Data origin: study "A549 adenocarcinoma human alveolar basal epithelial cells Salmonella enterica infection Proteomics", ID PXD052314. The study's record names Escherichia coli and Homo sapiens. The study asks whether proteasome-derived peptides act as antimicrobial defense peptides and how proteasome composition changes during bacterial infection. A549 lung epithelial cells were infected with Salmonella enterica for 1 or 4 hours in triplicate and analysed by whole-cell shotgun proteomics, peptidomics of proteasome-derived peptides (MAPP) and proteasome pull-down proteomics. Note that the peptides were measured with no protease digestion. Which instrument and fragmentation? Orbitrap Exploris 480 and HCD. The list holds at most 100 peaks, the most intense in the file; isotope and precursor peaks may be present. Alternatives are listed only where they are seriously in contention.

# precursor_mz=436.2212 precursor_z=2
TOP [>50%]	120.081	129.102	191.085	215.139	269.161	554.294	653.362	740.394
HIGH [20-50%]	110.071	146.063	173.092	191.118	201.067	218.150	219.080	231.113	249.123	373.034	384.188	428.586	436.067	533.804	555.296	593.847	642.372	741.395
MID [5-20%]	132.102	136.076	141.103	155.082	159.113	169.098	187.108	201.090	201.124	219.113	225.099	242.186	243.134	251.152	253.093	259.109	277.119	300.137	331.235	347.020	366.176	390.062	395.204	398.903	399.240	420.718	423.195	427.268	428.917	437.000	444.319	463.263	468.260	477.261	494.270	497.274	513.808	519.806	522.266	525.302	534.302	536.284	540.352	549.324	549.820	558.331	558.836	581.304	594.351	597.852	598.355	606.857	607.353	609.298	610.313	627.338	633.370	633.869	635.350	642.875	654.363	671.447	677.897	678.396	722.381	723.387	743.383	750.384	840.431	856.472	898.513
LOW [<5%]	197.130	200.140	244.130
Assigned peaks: 132.102 is y1 +L | 269.161 is y2 +H | 384.188 is y3 +D | 497.274 is y4 +I | 554.294 is y5 +G | 653.362 is y6 +V | 740.394 is y7 +S | 219.080 is b2 +MS | 251.152 is y2-H2O | 366.176 is y3-H2O | 536.284 is y5-H2O | 635.350 is y6-H2O | 722.381 is y7-H2O | 201.067 is b2-H2O | 300.137 is b3-H2O | 191.085 is a2 | 244.130 is int(SVG) | 110.071 is imm(H) | 555.296 is y5 isotope | 654.363 is y6 isotope | 723.387 is y7-H2O isotope | 741.395 is y7 isotope
Ranked matches:
* MSVGIDHL - 0.99
Modified residues: none
Molecular formula: C37H62N10O12S
Calculated monoisotopic mass: 870.4269 Da
Bonds covered: 7 of 7
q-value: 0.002
From protein: Glyoxylate reductase/hydroxypyruvate reductase (GRHPR, Q9UBQ7)
Position in protein: 81-88
Residues the ladder does not order: none